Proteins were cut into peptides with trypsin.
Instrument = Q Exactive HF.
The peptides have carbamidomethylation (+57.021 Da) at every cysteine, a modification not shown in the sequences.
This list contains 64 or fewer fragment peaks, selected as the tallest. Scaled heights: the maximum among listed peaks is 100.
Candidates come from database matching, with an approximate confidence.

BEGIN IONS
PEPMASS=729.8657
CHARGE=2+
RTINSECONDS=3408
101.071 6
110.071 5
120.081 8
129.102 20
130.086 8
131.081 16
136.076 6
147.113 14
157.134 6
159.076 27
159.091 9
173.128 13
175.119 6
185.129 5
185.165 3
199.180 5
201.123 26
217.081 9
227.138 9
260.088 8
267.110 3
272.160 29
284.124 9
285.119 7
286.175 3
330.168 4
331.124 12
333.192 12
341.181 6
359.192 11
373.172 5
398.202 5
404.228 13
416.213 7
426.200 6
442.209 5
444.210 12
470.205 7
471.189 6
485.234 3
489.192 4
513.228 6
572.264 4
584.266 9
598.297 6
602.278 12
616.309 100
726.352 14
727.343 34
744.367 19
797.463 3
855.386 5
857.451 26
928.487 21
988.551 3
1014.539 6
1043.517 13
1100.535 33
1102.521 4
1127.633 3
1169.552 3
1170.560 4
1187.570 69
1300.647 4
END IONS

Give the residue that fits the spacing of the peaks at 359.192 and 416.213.
gap=57.021; residue=glycine (G); residue mass=57.021

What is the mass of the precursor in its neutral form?
(m/z − 1.00728) × 2 = 1457.717 Da.

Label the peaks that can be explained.
147.113 = y1 +K, 333.192 = y2 +W, 404.228 = y3 +A, 616.309 = y5 +PD, 744.367 = y6 +Q, 857.451 = y7 +I, 928.487 = y8 +A, 1043.517 = y9 +D, 1100.535 = y10 +G, 1187.570 = y11 +S, 1300.647 = y12 +I, 159.076 = b2 +SA, 272.160 = b3 +I, 359.192 = b4 +S, 416.213 = b5 +G, 602.278 = b7 +DA, 129.102 = y1-H2O, 130.086 = y1-NH3, 598.297 = y5-H2O, 726.352 = y6-H2O, 727.343 = y6-NH3, 1169.552 = y11-H2O, 341.181 = b4-H2O, 398.202 = b5-H2O, 513.228 = b6-H2O, 584.266 = b7-H2O, 131.081 = a2, 157.134 = internal-AI-CO, 173.128 = internal-IS-CO, 185.129 = internal-AI, 201.123 = internal-IS, 260.088 = internal-SGD, 284.124 = internal-PDA, 331.124 = internal-SGDA, 373.172 = internal-ISGD, 470.205 = internal-PDAW, 101.071 = immonium Q, 159.091 = immonium W

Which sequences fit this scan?
SAISGDAIQPDAWK
Estimated probability: 0.99

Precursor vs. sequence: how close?
Expected m/z 729.8648; deviation +1.2 ppm.

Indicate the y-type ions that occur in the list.
y1, y2, y3, y5, y6, y7, y8, y9, y10, y11 and y12.